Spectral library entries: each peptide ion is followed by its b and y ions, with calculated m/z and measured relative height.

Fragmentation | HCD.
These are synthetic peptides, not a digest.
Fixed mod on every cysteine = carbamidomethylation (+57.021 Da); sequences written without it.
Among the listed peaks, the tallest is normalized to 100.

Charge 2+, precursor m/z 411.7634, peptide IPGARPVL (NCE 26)
355.221=100.00% <y7^2>
612.383=17.00% <y6>
709.436=16.00% <y7>
211.144=2.00% <b2>
555.361=1.00% <y5>

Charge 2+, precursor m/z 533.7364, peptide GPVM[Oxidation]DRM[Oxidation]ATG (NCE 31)
155.081=100.00% <b2>
813.323=70.02% <y7>
505.226=37.99% <y9^2>
177.087=37.01% <y2>
666.288=30.00% <y6>
912.391=30.00% <y8>
254.150=25.00% <b3>
445.697=21.00% <b8^2>
890.386=18.99% <b8>
496.220=16.00% <b9^2>
410.178=12.00% <b7^2>
551.261=12.00% <y5>

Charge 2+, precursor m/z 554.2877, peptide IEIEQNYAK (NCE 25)
865.441=100.00% <y7>
243.134=81.01% <b2>
752.357=35.01% <y6>
994.484=25.00% <y8>
433.224=13.00% <y7^2>
623.315=13.00% <y5>
356.218=6.00% <b3>
495.256=5.00% <y4>
218.150=4.00% <y2>
147.113=3.00% <y1>
381.213=2.00% <y3>
485.261=2.00% <b4>
497.746=2.00% <y8^2>